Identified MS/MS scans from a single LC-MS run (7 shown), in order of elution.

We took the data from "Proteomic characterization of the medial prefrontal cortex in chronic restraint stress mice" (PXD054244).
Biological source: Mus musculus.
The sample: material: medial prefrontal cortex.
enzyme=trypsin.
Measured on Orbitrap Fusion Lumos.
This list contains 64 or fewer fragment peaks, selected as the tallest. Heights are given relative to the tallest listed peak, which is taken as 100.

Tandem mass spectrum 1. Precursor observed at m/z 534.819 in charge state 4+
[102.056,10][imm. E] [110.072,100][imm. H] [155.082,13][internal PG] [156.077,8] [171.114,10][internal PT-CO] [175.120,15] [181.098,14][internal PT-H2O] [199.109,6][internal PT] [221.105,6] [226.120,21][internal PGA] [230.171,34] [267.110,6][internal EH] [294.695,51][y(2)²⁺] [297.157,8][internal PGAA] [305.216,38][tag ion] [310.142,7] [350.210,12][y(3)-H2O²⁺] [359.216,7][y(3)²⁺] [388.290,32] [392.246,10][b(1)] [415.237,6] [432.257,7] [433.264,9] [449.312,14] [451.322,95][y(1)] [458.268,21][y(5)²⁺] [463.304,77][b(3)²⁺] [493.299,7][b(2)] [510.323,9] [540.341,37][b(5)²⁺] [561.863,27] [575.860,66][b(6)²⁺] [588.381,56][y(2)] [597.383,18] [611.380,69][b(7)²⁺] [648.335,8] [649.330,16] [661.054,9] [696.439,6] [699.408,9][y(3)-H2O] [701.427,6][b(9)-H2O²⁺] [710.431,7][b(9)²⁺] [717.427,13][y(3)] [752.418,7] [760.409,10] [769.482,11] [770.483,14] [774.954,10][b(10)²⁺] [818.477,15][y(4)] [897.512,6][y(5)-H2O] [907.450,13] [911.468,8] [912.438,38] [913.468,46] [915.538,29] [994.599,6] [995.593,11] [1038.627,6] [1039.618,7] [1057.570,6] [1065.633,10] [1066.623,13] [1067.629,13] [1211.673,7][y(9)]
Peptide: [+304.2071]-STK[+304.2071]PGAAPTEHK[+304.2071] - fairly high

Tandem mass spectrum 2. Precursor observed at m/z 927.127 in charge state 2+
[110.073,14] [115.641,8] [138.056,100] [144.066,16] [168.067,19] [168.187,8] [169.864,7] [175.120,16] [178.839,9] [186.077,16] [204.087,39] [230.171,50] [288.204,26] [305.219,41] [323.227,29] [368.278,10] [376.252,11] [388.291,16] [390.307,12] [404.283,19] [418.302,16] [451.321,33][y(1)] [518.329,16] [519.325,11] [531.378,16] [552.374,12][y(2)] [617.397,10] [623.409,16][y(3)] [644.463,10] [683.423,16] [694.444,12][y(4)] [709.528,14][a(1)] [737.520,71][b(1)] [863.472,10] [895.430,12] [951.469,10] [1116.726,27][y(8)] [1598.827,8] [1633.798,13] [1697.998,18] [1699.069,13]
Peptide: [+304.2071]-K[+304.2071]PVIIAATK[+304.2071] - high

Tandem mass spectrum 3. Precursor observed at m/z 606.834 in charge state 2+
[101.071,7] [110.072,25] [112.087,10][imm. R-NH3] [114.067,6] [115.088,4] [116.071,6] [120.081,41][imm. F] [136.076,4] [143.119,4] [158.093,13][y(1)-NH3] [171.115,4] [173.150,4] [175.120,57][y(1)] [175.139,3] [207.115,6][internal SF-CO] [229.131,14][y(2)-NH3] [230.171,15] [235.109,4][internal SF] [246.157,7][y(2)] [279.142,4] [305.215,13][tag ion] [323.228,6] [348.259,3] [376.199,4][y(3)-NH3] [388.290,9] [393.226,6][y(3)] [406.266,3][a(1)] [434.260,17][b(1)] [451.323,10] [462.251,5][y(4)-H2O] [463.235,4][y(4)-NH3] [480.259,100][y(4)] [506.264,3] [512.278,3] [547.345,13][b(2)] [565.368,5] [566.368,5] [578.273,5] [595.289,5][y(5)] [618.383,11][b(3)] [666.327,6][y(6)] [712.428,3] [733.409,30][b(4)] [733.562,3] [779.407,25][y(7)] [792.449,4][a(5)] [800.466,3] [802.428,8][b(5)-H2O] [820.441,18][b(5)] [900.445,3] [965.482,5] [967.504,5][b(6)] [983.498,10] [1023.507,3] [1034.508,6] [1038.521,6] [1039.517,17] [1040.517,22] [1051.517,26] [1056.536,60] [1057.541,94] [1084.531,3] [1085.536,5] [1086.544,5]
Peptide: [+304.2071]-ELADSFAR - high

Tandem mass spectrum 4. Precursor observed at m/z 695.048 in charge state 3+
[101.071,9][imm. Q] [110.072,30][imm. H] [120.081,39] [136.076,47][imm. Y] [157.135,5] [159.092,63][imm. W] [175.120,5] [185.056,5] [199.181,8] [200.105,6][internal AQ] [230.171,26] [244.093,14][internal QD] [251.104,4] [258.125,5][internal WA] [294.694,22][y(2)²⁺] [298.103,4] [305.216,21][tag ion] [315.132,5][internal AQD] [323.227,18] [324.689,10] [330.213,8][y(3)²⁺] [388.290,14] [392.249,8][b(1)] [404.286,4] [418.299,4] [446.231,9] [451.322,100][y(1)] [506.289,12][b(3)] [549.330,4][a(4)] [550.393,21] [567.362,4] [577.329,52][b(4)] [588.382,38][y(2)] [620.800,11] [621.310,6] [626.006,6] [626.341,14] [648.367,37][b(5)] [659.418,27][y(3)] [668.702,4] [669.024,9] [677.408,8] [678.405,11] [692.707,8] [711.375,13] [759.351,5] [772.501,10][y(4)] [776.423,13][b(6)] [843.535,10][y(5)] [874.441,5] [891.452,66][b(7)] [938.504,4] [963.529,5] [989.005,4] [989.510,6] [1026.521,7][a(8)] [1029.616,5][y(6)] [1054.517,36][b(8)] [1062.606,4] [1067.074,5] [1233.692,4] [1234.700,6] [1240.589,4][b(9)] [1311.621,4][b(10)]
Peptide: [+304.2071]-SGGAAQDYWALAHK[+304.2071] - high

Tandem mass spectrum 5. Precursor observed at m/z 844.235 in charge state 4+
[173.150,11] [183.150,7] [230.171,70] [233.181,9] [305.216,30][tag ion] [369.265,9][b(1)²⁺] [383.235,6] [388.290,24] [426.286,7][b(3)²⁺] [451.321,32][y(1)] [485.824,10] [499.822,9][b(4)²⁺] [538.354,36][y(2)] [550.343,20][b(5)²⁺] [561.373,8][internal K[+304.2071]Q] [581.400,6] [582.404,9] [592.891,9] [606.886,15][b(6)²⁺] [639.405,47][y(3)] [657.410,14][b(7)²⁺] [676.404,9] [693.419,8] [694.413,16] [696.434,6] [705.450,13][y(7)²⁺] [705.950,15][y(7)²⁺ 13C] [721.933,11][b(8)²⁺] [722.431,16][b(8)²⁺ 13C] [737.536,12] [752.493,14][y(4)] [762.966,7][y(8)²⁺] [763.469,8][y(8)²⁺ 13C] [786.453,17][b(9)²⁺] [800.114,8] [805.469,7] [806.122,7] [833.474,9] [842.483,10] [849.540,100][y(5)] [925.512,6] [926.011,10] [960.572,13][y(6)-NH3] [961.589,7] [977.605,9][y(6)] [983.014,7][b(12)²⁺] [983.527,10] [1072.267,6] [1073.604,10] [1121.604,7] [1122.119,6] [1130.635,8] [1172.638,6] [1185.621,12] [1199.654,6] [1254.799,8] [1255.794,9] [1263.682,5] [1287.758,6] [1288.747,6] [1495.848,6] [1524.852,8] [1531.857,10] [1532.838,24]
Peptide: [+304.2071]-K[+304.2071]GGFTLTEEYDDK[+304.2071]QPLTSK[+304.2071] - high

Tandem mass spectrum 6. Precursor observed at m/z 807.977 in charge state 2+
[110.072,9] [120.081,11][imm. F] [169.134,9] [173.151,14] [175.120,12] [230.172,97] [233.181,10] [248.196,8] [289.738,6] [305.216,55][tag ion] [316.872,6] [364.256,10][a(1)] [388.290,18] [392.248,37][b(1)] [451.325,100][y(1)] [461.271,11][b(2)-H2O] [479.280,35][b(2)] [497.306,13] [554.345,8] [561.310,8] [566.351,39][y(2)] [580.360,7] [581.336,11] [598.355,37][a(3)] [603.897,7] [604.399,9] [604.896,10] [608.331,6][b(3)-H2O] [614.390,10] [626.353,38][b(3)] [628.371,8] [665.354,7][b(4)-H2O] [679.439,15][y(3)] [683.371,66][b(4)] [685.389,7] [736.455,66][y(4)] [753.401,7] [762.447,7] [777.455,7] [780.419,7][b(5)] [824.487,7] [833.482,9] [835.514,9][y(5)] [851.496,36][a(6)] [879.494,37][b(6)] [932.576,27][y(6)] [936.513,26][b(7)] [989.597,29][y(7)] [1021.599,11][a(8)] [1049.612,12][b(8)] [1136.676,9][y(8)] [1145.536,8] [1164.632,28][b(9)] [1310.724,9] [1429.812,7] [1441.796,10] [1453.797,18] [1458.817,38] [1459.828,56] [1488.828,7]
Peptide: [+304.2071]-SSFGPVGLDK[+304.2071] - high

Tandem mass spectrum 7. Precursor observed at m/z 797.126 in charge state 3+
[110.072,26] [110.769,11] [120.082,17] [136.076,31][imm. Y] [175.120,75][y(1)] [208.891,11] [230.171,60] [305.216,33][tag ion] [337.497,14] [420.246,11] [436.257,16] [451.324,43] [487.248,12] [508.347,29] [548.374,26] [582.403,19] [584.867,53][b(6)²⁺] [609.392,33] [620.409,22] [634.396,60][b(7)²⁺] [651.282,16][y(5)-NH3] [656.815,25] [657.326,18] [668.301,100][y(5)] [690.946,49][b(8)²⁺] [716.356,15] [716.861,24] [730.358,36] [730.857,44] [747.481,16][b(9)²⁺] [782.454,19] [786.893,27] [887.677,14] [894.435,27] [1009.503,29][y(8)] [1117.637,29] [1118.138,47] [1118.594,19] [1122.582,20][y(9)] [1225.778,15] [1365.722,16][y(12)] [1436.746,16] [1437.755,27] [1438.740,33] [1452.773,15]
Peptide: [+304.2071]-K[+304.2071]VTSSGVLLLDNYTDR - fairly high